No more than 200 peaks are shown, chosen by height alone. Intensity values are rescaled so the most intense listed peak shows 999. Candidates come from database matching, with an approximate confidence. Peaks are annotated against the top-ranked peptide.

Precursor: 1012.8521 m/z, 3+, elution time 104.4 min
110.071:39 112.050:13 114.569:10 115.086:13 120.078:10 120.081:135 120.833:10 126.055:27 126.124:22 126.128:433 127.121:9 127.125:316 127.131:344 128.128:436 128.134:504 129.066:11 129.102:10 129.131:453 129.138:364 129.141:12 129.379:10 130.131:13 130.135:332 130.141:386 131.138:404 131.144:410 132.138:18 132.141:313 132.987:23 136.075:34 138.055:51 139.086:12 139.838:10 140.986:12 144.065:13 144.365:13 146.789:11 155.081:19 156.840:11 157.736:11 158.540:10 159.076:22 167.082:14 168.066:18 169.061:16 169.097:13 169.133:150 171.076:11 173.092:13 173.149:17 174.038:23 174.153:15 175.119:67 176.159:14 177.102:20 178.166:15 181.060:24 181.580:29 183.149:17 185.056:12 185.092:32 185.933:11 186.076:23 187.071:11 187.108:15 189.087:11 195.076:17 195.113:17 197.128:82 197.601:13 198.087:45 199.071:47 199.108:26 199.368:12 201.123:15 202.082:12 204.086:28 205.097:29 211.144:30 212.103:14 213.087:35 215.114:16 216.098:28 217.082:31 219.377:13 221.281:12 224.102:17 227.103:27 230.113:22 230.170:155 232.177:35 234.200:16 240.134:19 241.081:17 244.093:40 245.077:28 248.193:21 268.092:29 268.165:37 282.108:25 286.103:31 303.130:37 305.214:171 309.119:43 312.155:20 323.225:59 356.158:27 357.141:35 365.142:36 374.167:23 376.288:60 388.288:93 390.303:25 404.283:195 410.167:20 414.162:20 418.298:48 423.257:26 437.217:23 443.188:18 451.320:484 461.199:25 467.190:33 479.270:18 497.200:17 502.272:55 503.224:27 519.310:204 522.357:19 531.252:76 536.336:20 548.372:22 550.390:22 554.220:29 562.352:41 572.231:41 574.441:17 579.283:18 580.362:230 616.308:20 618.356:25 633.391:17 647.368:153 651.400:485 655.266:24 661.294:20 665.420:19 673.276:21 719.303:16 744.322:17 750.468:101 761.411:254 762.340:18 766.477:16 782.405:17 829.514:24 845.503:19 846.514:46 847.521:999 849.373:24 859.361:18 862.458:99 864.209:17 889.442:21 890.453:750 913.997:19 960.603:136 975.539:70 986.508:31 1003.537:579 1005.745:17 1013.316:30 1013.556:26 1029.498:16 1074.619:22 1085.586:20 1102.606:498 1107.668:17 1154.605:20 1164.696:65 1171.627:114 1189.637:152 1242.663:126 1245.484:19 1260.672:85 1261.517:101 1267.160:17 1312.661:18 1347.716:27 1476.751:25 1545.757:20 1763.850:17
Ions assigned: 847.521: y5; 890.453: b5; 1003.537: b6; 128.134: reporter; 1102.606: b7; 651.400: y3; 451.320: y1; 129.131: reporter; 128.128: reporter; 126.128: reporter; 131.144: reporter; 131.138: reporter; 130.141: reporter; 129.138: reporter; 127.131: reporter; 130.135: reporter; 127.125: reporter; 132.141: reporter; 761.411: b4; 580.362: y2; 519.310: b2; 404.283: b1; 305.214: intact tag; 647.368: b3; 1189.637: b8; 169.133: internal PV-CO; 960.603: y6; 120.081: immonium F; 1242.663: b9-H2O; 1171.627: b8-H2O; 750.468: y4; 862.458: a5; 1260.672: b9; 197.128: internal PV; 975.539: a6; 1164.696: y8; 376.288: a1; 199.071: internal SE-H2O; 562.352: y2-H2O; 244.093: internal DQ; 268.165: internal PVA; 217.082: internal SE; 986.508: b6-NH3; 211.144: internal LP; 205.097: internal GF; 216.098: internal DQ-CO; 1347.716: b10; 1476.751: b11; 829.514: y5-H2O; 159.076: internal SA; 230.113: internal QT; 126.124: reporter; 177.102: internal GF-CO; 1085.586: b7-NH3; 132.138: reporter; 633.391: y3-H2O; 1107.668: y7; 183.149: internal LP-CO; 187.108: internal VS; 212.103: internal QT-H2O; 169.097: internal VS-H2O; 130.131: reporter; 129.141: reporter; 189.087: internal SE-CO; 127.121: reporter
Candidate: (tmtpro)-VDQNELVSASES(ph)QTGFLPVAEK(tmtpro)
Assignment confidence: 0.70
Other candidates: (tmtpro)-VDQNELVSASESQT(ph)GFLPVAEK(tmtpro) - 0.30
These differ only in where the modification sits.
Protein match: High affinity cationic amino acid transporter 1 (Slc7a1, Q09143); Taxon: Mus musculus

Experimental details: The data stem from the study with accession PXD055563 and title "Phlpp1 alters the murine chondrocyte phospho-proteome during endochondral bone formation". The biological material was derived from Mus musculus. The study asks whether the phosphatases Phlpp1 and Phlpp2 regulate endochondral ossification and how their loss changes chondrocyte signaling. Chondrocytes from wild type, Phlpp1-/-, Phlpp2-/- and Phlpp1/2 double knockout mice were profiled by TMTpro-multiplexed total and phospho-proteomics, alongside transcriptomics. Sample conditions: material: chondrocytes; extract: phosphopeptide enriched (Fe-NTA); fraction: 05. Protein cleavage by trypsin. Acquired on Orbitrap Fusion Lumos.